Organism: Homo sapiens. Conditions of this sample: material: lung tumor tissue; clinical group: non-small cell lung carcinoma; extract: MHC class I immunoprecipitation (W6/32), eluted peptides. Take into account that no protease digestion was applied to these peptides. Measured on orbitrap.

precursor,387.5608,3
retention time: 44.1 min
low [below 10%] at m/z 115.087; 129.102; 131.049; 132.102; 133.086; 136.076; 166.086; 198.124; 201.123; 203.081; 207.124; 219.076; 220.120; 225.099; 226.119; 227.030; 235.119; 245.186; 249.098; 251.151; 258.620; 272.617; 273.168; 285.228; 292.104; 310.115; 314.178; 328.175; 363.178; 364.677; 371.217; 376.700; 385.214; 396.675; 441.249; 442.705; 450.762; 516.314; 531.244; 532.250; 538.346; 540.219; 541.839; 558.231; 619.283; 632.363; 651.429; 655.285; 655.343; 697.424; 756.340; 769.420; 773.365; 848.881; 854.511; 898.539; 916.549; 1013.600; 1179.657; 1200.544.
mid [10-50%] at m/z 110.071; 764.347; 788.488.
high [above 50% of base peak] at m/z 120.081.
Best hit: FPQHLRHLL (prob. 0.99)
Precursor mass error: -0.8 ppm
Intensity explained: 55%
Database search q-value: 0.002
Protein match: Signal transducer and activator of transcription 6 (STAT6, P42226)
Location: 22-30
Protein's organism: Homo sapiens
Fragment assignments:
imm(F)	120.081
imm(H)	110.071
y6	788.488
y5	651.429
y8	1013.600
PQHLRH internal	769.420
PQ internal	226.119
y7	916.549
PQHLR internal	632.363
HL internal	251.151
y4	538.346
PQ-CO internal	198.124
y1	132.102
y2	245.186
PQH internal	363.178